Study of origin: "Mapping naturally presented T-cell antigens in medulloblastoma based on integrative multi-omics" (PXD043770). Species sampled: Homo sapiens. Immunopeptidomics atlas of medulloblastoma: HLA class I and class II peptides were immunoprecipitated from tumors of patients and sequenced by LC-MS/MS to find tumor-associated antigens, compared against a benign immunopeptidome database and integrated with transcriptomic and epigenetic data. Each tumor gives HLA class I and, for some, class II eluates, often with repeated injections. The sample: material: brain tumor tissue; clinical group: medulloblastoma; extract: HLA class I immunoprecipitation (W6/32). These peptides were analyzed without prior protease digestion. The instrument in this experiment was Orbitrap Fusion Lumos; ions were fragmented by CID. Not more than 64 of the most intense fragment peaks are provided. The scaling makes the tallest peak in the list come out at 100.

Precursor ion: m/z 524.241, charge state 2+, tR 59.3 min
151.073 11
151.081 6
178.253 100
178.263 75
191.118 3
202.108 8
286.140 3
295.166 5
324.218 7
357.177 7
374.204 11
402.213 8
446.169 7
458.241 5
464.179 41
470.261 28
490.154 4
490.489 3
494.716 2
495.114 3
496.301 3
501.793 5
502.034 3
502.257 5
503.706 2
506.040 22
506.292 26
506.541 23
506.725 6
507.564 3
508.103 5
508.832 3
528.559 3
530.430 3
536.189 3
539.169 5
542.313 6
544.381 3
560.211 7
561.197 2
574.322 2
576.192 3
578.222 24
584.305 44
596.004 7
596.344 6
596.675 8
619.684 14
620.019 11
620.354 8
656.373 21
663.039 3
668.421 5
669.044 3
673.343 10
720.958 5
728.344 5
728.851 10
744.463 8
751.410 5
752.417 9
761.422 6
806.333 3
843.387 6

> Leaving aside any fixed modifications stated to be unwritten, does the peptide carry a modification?
No reportable modification.

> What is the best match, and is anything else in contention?
AVADLNSDGW (almost certain)

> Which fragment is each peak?
286.14 -> int VAD | 357.18 -> b4 | 446.17 -> y4-18 | 464.18 -> y4 | 470.26 -> b5 | 560.21 -> y5-18 | 561.20 -> y5-17 | 578.22 -> y5 | 584.31 -> b6 | 806.33 -> y7 | 843.39 -> b9

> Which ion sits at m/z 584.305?
It is b6 at m/z 584.305: the first 6 residues (AVADLN), charge 1+.

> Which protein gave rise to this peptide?
Integrin alpha-7 (ITGA7, Q13683), residues 369 to 378.

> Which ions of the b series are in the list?
b4, b5, b6 and b9.